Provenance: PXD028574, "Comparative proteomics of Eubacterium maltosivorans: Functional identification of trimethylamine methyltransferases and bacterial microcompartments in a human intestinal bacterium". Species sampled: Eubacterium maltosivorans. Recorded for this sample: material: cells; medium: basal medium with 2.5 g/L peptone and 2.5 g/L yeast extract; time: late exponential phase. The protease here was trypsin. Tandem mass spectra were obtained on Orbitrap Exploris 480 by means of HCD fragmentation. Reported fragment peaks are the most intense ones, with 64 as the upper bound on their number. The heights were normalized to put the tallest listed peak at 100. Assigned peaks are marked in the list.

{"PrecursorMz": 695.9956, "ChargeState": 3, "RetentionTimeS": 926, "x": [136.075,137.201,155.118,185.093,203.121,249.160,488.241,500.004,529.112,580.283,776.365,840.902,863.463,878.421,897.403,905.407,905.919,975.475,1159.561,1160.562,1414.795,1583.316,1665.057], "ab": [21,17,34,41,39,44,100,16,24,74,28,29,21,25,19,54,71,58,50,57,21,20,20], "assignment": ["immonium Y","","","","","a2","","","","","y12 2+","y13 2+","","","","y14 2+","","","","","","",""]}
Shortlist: {"YIEESIEEKDREENFR": 0.60}
Observed mass: 2084.965 Da